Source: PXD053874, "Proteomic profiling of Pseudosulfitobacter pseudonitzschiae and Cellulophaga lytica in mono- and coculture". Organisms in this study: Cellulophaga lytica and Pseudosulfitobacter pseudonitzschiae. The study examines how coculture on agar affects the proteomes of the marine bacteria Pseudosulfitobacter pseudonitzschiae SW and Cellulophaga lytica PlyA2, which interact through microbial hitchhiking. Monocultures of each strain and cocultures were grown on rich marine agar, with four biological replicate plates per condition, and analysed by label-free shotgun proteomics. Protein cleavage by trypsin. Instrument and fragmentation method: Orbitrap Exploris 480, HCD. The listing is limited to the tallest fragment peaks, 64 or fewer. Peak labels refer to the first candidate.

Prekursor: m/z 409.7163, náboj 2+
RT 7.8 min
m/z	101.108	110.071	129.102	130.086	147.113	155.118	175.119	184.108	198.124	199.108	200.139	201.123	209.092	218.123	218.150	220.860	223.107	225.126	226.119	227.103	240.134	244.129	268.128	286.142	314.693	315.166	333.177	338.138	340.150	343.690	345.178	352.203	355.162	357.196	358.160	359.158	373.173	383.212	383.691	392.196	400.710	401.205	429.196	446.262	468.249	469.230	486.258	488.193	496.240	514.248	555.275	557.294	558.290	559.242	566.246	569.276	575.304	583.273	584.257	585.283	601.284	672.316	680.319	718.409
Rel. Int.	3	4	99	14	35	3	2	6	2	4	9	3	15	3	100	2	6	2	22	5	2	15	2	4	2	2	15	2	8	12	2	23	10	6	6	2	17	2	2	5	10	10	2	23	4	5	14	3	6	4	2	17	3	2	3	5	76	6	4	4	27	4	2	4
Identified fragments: 147.113 (y1) | 218.150 (y2) | 333.177 (y3) | 446.262 (y4) | 575.304 (y5) | 352.203 (y6++) | 244.129 (b2) | 373.173 (b3) | 486.258 (b4) | 601.284 (b5) | 672.316 (b6) | 129.102 (y1-H2O) | 130.086 (y1-NH3) | 200.139 (y2-H2O) | 201.123 (y2-NH3) | 315.166 (y3-H2O) | 557.294 (y5-H2O) | 343.690 (y6-NH3++) | 226.119 (b2-H2O) | 227.103 (b2-NH3) | 355.162 (b3-H2O) | 468.249 (b4-H2O) | 469.230 (b4-NH3) | 583.273 (b5-H2O) | 584.257 (b5-NH3) | 345.178 (a3) | 400.710 (p-H2O++) | 401.205 (p-NH3++) | 340.150 (int. ELD-H2O) | 358.160 (int. ELD) | 429.196 (int. ELDA) | 101.108 (K immonium)
Top candidate: DKELDAK (prob. 99%)
Modifications: none
Precursor mass error: -0.1 ppm
Share of listed intensity explained: 84%
Protein: Large ribosomal subunit protein uL18 (rplR, F0RF08)
Residues: 58-64
Organism: Cellulophaga lytica
Measured neutral mass: 817.418 Da
Stretches of unproven order: none